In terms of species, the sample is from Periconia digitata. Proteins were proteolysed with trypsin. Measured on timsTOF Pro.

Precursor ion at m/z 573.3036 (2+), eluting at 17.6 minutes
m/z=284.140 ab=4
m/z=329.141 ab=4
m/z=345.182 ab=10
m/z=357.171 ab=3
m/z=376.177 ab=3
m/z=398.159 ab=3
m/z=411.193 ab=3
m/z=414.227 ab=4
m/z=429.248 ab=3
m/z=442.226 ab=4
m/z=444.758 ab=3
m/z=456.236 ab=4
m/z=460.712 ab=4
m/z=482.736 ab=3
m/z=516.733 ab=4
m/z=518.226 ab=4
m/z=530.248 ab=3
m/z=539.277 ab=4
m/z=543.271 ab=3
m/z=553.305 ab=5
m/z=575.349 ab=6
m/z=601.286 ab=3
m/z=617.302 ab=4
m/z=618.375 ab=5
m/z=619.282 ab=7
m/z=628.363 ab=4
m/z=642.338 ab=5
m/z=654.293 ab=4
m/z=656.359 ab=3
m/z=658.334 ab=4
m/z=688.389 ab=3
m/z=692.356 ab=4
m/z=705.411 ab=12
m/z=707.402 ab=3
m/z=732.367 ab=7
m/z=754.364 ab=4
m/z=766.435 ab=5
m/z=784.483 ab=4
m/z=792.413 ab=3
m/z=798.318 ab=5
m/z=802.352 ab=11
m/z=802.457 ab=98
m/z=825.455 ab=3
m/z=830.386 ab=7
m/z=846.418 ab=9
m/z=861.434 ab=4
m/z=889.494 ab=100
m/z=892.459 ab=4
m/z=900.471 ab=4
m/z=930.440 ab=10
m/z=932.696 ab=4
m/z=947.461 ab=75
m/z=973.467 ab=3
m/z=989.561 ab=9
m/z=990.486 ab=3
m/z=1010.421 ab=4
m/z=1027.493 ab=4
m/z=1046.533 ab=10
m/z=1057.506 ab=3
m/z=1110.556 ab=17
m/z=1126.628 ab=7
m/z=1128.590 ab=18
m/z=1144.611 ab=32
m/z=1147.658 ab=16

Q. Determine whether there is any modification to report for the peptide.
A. No, none.

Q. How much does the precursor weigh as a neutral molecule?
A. It comes to 1144.593 Da, via (m/z − 1.00728) × 2.

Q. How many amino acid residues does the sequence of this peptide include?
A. The peptide has 10 residues.

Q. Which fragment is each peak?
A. 619.282 y5, 732.367 y6, 846.418 y7, 947.461 y8, 1046.533 y9, 414.227 b4, 656.359 b6, 601.286 y5-H2O, 930.440 y8-NH3, 754.364 b7-NH3, 628.363 a6

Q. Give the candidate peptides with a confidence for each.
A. VVTNIEDVEK (confidence 0.99)